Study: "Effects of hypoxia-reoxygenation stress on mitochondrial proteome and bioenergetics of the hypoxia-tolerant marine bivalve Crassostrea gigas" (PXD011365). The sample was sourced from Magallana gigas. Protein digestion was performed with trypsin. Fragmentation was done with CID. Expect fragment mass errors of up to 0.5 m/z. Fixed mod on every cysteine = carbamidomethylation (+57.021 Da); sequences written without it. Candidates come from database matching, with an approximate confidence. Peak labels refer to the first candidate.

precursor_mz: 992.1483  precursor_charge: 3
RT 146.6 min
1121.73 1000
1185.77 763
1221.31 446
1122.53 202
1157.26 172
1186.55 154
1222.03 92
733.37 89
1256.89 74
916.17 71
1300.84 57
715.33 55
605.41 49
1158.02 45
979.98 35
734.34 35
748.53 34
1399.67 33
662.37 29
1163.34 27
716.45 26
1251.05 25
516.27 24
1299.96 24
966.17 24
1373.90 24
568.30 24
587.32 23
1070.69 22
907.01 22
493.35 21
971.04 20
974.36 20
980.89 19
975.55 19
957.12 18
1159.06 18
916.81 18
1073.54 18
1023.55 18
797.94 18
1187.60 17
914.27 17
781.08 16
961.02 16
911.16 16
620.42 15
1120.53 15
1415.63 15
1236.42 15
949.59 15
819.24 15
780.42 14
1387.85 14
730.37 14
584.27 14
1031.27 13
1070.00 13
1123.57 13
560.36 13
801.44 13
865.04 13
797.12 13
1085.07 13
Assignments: {"493.35": "y4", "966.17": "y17++", "1121.73": "y20++ +PVD", "1157.26": "y21++ +A", "1185.77": "y22++ +G", "1221.31": "y23++ +A", "1256.89": "y24++ +A", "1373.90": "y26++ +FS", "605.41": "b6", "662.37": "b7 +G", "733.37": "b8 +A", "516.27": "b5-H2O", "587.32": "b6-H2O", "715.33": "b8-H2O", "716.45": "b8-H2O iso1", "734.34": "b8 iso1"}
Suggested sequence: DIFSAAGAPVDWEDVDVTPVKGPDGNFR (fairly confident, 90%)
Molecular formula: C133H196N34O44; Precursor mass error: +2.9 ppm; Intensity explained: 67%; Bond coverage: 8 of 27; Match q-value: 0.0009; Neutral mass: 2973.423 Da; Stretches of unproven order: D1-I2, F3-S4, P9-D11, W12-D24, G25-R28